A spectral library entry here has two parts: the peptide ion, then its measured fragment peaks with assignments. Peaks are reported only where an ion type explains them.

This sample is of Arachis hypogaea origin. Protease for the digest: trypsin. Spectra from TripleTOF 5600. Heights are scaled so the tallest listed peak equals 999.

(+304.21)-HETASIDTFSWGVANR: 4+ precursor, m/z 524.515
110.073; 281 "imm(H)"
158.094; 129 "y1-NH3"
159.092; 983 "imm(W)"
175.121; 393 "y1"
272.135; 184 "y2-NH3"
286.158; 169 "b2^2"
289.163; 86 "y2"
305.210; 120 "tag ion"
343.173; 187 "y3-NH3"
360.201; 334 "y3"
372.203; 187 "b4^2"
414.276; 187 "a1"
442.266; 367 "b1"
459.275; 80 "y4"
499.264; 81 "y5-NH3"
516.283; 999 "y5"
571.287; 172 "b8-H2O^2"
571.310; 160 "b2"
654.341; 202 "b3-H2O"
672.361; 254 "b3"
702.364; 281 "y6"
725.375; 94 "b4-H2O"
743.390; 120 "b4"
789.387; 213 "y7"
812.420; 348 "b5-H2O"
830.439; 125 "b5"
925.520; 81 "b6-H2O"
1058.530; 343 "b7"
1141.598; 84 "b8-H2O"
1159.563; 128 "b8"
Confidence in the match: 99%

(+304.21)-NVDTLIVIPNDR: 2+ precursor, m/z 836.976
175.120; 65 "y1"
419.248; 109 "b1"
484.213; 38 "y4-NH3"
490.337; 16 "a2"
501.235; 79 "y4"
518.318; 15 "b2"
614.322; 42 "y5"
633.351; 46 "b3"
713.393; 44 "y6"
734.395; 23 "b4"
826.477; 31 "y7"
847.476; 57 "b5"
939.551; 19 "y8"
960.552; 40 "b6"
1040.611; 44 "y9"
1041.633; 15 "b7-H2O"
1059.643; 27 "b7"
1155.621; 44 "y10"
1155.676; 26 "b8-NH3"
1172.722; 21 "b8"
1254.716; 19 "y11"
1672.941; 999 "precursor"
Confidence in the match: 99%